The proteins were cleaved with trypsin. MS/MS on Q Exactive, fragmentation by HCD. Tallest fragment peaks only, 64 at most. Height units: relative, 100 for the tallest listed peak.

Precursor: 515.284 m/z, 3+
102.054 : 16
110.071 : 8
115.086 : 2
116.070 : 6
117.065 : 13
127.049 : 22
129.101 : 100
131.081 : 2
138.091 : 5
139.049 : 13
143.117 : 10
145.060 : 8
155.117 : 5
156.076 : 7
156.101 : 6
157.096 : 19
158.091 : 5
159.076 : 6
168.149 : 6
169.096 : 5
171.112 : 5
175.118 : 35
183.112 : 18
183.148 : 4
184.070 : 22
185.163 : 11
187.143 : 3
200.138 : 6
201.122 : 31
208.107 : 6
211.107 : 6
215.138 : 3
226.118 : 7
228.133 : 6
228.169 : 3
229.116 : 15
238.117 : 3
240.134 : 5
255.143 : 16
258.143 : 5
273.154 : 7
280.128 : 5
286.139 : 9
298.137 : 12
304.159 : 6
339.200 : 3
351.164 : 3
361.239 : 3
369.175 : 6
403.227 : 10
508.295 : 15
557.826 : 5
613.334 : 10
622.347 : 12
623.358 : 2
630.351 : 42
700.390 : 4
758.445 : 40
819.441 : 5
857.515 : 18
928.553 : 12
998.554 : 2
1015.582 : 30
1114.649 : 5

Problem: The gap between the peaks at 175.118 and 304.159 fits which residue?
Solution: A residue mass of 129.043, that of glutamate (E), matches the observed gap of 129.041.

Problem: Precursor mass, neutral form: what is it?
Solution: From (m/z − 1.00728) × 3 we get 1542.830 Da.

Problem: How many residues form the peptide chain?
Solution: The peptide has 15 residues.

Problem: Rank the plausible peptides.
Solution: GSGVEVSAVKNLVER, probability 99%

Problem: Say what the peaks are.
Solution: 102.054: imm. E, 117.065: a2, 127.049: b2-H2O, 129.101: internal GV-CO, 131.081: internal SA-CO, 143.117: internal AV-CO, 145.060: b2, 157.096: internal GV, 158.091: y1-NH3, 159.076: internal SA, 171.112: internal AV, 175.118: y1, 184.070: b3-H2O, 200.138: internal NL-CO, 201.122: internal VE-CO, 211.107: internal VE-H2O, 228.133: internal NL, 228.169: internal VK, 229.116: internal VE, 240.134: internal VSA-H2O, 258.143: internal VSA, 286.139: internal GVE, 304.159: y2, 403.227: y3, 508.295: y9++, 557.826: y10++, 622.347: y11++, 630.351: y5, 700.390: y13++, 758.445: y6, 857.515: y7, 928.553: y8, 998.554: y9-NH3, 1015.582: y9, 1114.649: y10

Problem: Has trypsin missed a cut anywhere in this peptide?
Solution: 1 missed, following K10.

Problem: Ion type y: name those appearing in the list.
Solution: y1, y2, y3, y5, y6, y7, y8, y9, y10, y11 and y13.